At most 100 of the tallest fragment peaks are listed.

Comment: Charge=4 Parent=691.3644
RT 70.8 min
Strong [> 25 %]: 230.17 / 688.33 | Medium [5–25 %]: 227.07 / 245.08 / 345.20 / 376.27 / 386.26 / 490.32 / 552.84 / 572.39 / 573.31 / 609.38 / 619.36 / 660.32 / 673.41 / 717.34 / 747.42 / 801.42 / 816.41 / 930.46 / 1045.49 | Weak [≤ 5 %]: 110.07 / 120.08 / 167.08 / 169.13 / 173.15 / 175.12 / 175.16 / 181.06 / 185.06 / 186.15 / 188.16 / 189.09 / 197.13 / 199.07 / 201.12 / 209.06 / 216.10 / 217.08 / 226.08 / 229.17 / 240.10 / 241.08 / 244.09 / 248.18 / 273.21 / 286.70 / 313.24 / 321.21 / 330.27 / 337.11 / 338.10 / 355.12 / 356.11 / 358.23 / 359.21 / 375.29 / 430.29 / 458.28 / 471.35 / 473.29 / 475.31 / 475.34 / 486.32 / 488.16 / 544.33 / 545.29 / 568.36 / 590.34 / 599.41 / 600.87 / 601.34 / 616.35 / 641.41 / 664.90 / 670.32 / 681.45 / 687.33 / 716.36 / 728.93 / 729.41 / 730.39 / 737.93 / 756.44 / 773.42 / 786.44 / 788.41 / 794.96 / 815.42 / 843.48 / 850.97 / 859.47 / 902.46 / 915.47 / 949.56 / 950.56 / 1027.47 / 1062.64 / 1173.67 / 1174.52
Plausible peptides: {"(+229.16)-DLDDIEDENEQLK(+229.16)QENK(+229.16)": "very strong, 99%"}
Modifications: a TMT 6/10/11-plex tag on the N-terminus, a TMT 6/10/11-plex tag on K13 and a TMT 6/10/11-plex tag on K17; Theoretical neutral mass: 2761.4226 Da; Error: +2.1 ppm; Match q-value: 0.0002; Source protein: PRKC apoptosis WT1 regulator protein (PAWR, Q96IZ0); Residues: 313-329; Organism: Homo sapiens; Measured neutral mass: 2761.428 Da; Stretches of unproven order: none
Annotated peaks: 216.10 int(EN-28), 217.08 int(ED-28), 226.08 int(EN-18), 227.07 int(ED-18), 230.17 intact tag, 244.09 int(EN), 245.08 int(ED), 345.20 b_1, 376.27 y_1, 430.29 a_2, 458.28 b_2, 471.35 int(LK(+229.16)), 473.29 y_2-17, 486.32 int(K(+229.16)Q), 488.16 int(EDEN), 490.32 y_2, 544.33 y_5-17^2+, 552.84 y_5^2+, 573.31 b_3, 599.41 int(QLK(+229.16)), 600.87 y_6-17^2+, 601.34 y_3-18, 609.38 y_6^2+, 619.36 y_3, 664.90 y_7-17^2+, 670.32 b_4-18, 673.41 y_7^2+, 688.33 b_4, 728.93 y_8-18^2+, 729.41 y_4-18, 730.39 y_4-17, 737.93 y_8^2+, 747.42 y_4, 773.42 a_5, 786.44 y_9-17^2+, 794.96 y_9^2+, 801.42 b_5, 850.97 y_10-17^2+, 859.47 y_10^2+, 902.46 a_6, 930.46 b_6, 1027.47 b_7-18, 1045.49 b_7, 1174.52 b_8

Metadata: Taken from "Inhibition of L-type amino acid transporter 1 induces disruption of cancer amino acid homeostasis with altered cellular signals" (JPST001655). The sample analysed here came from Homo sapiens. Sample conditions: material: biliary tract cancer cells; strain: KKU-100; time: 15 min; extract: Fe(III)-IMAC phosphopeptide enrichment. The digestion used trypsin. The spectra were recorded on Q Exactive.